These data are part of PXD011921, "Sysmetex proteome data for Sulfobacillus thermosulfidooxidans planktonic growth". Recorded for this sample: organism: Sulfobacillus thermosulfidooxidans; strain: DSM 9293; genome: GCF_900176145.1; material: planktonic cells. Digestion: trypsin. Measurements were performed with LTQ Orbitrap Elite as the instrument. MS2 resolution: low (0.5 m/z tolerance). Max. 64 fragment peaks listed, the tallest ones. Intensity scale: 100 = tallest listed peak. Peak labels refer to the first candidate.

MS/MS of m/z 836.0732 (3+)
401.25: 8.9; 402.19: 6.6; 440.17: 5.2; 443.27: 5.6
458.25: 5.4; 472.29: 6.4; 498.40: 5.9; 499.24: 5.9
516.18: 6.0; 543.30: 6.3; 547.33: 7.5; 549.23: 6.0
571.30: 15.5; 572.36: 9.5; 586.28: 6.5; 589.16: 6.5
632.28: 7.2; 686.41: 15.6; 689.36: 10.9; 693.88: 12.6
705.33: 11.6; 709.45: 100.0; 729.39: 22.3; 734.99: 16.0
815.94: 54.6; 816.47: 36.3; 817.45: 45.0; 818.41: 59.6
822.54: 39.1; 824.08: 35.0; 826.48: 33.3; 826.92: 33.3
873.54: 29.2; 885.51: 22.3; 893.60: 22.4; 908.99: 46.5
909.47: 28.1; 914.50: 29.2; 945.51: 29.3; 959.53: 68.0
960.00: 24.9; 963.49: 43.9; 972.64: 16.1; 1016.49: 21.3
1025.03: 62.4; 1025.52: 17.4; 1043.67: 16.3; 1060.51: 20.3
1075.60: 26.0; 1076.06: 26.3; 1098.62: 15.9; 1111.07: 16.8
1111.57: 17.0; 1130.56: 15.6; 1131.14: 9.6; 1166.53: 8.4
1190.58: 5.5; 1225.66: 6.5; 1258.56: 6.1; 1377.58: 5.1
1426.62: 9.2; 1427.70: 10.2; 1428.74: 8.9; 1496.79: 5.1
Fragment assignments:
ion	m/z
y5	689.36
y6 +Q	817.45
y12	1377.58
y15(2+) +PGV	815.94
y17(2+) +SV	908.99
y18(2+) +T	959.53
y19(2+) +M	1025.03
y20(2+) +T	1075.60
y21(2+) +A	1111.07
b5	458.25
b6 +M	589.16
b23(2+)	1166.53
b5-H2O	440.17
b13-H2O	1258.56
b16-H2O(2+)	729.39
a10	945.51
Ranking:
  DGLATMTSVPGVFAAGDVQDHVYR, 0.90
PTMs: none
Formula: C109H168N30O36S
Theoretical neutral mass: 2505.1958 Da
Precursor error: +0.8 ppm
Matched intensity: 31%
Bonds covered: 10 of 23
Order not shown by the fragments: D1-L3, S8-V9, P10-V12, F13-V18, D20-Y23